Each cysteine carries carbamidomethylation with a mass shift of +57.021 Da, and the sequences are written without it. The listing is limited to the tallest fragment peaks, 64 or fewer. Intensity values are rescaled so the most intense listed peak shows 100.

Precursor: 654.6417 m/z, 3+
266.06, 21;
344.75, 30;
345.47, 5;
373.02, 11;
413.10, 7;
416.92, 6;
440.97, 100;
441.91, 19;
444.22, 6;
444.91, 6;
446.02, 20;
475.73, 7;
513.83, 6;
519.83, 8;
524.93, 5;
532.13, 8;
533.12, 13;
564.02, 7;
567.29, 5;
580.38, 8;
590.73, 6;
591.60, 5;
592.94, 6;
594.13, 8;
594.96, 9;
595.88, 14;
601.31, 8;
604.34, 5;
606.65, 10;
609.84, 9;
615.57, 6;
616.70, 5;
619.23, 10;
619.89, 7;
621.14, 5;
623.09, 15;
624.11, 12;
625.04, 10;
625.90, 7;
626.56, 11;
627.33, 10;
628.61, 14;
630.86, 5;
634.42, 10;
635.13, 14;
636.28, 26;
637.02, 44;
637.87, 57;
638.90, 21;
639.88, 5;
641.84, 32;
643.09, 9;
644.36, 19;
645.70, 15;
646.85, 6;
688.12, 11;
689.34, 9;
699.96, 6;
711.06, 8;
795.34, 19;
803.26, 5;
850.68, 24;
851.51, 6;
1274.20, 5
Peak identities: {"344.75": "y6++", "373.02": "y3", "444.22": "y4", "475.73": "y8++", "580.38": "b10++", "626.56": "y11++", "637.87": "b11++", "699.96": "y12++", "795.34": "b14++", "803.26": "y7", "850.68": "y15++"}
Best hit: DFPGFFSDVFDPFAPTR
How sure: 0.90
Alternative assignments: none close
Formula: C95H124N20O26
Monoisotopic mass: 1960.8996 Da
Precursor error: +1.9 ppm
Explained intensity: 22%
Cleavages seen: 8 of 16
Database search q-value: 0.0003
Observed mass: 1960.903 Da

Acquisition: Proteolytic enzyme: trypsin. Fragmentation type: CID. Fragment masses are of low resolution, good to about 0.5 m/z.